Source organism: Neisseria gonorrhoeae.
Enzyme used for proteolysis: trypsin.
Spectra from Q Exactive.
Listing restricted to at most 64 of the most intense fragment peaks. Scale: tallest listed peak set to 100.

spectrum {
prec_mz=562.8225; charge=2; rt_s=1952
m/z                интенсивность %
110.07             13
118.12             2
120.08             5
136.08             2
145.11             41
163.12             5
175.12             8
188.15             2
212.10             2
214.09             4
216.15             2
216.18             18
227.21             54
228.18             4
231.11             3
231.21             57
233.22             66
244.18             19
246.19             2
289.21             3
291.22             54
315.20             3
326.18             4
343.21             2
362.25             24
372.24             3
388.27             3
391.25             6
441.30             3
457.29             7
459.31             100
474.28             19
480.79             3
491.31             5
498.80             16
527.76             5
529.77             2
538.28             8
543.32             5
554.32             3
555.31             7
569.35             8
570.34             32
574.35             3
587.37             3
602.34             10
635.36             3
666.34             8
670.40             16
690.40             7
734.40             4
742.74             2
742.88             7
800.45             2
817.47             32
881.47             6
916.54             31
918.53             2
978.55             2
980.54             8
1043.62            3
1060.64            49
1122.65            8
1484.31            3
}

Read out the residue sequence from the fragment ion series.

The precursor sits at m/z 562.8225 with charge 2+, so the neutral mass is 1123.630 Da.

y ladder, starting at 19.018 for water plus a proton, read from the C-terminus:
y1 291.22: +272.20 = K(+144.10)
y2 362.25: +71.03 = A
y3 459.31: +97.06 = P
y4 587.37: +128.06 = Q
y5 734.40: +147.03 = M(+15.99)
y6 881.47: +147.07 = F
From the last y ion up to MH+: 243.17 = V with the terminal +144.10

b-ion series, N-terminus onward, starting at 1.007 (a proton):
b1 244.18: +243.17 = V with the terminal +144.10
b2 391.25: +147.07 = F
b3 538.28: +147.03 = M(+15.99)
b4 666.34: +128.06 = Q
Going from the last b ion to the whole peptide (MH+ minus water): 440.29 = an open gap

The matched peptide reads [iTRAQ4plex]-VFM[Oxidation]QPAK[iTRAQ4plex] and has a calculated mass of 1123.630 Da.

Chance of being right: 0.99
Marked peaks:
ion	m/z
y1	291.22
y2	362.25
y3	459.31
y4	587.37
y5	734.40
y6	881.47
b1	244.18
b2	391.25
b3	538.28
b4	666.34
y3-H2O	441.30
y4-H2O	569.35
y4-NH3	570.34
y5-CH4SO	670.40
y6-CH4SO	817.47
b3-CH4SO	474.28
b4-CH4SO	602.34
a1	216.18
prec-NH3++	554.32
immonium F	120.08
tag ion	145.11